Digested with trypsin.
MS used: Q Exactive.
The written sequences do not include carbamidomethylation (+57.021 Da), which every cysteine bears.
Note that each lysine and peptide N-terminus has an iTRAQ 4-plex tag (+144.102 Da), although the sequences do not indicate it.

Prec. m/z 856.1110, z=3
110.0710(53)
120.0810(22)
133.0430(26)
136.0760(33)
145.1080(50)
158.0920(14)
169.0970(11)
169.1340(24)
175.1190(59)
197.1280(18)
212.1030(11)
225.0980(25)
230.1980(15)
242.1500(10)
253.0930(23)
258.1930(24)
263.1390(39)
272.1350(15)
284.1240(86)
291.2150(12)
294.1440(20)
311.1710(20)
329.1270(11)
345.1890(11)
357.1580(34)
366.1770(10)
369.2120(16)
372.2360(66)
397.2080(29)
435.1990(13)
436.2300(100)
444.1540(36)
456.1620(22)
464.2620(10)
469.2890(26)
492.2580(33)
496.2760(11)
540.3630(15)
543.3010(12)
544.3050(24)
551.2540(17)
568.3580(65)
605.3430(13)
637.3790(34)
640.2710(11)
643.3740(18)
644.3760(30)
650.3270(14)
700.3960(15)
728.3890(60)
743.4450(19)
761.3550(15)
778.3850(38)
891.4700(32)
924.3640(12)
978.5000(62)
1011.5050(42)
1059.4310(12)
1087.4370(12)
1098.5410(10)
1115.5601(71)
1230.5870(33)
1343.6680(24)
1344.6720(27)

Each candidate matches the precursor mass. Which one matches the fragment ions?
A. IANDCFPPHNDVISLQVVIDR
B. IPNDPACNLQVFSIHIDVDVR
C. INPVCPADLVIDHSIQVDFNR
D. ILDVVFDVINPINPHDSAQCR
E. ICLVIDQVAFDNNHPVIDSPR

C, INPVCPADLVIDHSIQVDFNR.

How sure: near certain, 99%
Explained peaks: 110.0710 = imm(H), 120.0810 = imm(F), 133.0430 = imm(C(cam)), 145.1080 = cleaved tag, 158.0920 = y(1)-NH3, 169.0970 = int PA, 169.1340 = int PV-CO, 175.1190 = y(1), 197.1280 = int PV, 212.1030 = int NP, 225.0980 = int HS, 230.1980 = a(1), 242.1500 = int IQ, 253.0930 = int DH, 258.1930 = b(1), 272.1350 = y(2)-NH3, 284.1240 = int PAD, 311.1710 = int NPV, 329.1270 = int CPA, 357.1580 = int PVC, 366.1770 = int IDH, 372.2360 = b(2), 397.2080 = int PADL, 436.2300 = y(3), 444.1540 = int CPAD, 469.2890 = b(3), 496.2760 = int PADLV, 540.3630 = a(4), 551.2540 = y(4), 568.3580 = b(4), 650.3270 = y(5), 700.3960 = a(5), 728.3890 = b(5), 761.3550 = y(6)-NH3, 778.3850 = y(6), 891.4700 = y(7), 978.5000 = y(8), 1011.5050 = b(8), 1098.5410 = y(9)-NH3, 1115.5601 = y(9), 1230.5870 = y(10), 1343.6680 = y(11), 1344.6720 = y(11) M+1